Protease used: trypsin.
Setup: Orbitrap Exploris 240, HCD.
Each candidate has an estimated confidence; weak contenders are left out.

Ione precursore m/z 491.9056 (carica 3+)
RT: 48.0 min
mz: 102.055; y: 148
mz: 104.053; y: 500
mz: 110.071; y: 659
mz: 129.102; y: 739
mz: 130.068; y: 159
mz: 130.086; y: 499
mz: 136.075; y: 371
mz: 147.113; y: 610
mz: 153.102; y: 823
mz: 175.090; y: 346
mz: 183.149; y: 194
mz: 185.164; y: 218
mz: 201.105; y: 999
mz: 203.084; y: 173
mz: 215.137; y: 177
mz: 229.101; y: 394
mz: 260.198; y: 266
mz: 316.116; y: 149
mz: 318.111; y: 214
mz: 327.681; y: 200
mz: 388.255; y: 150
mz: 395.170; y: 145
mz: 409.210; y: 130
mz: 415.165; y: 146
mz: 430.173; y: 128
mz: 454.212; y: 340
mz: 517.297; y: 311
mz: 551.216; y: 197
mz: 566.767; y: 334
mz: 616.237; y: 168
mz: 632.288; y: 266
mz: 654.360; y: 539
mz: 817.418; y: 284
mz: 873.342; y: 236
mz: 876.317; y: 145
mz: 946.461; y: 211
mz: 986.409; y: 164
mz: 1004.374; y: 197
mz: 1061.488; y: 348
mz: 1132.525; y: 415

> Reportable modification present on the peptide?
No modifications to list.

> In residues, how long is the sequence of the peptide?
12 residues in total.

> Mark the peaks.
y1 +K	147.113
y2 +L	260.198
y3 +Q	388.255
y4 +E	517.297
y5 +H	654.360
y5++	327.681
y6 +Y	817.418
y6++	409.210
y7 +E	946.461
y8 +D	1061.488
y9 +A	1132.525
y9++	566.767
y10++ +M	632.288
y11+++ +P	454.212
y1-H2O	129.102
y1-NH3	130.086
a2	183.149
MA-CO internal	175.090
PM-CO internal	201.105
MA internal	203.084
PM internal	229.101
ADE internal	316.116
MAD internal	318.111
PMAD internal	415.165
EYH internal	430.173
E immonium	102.055
M immonium	104.053
H immonium	110.071
Y immonium	136.075

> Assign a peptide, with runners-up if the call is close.
1) LPMADEYHEQLK | 0.99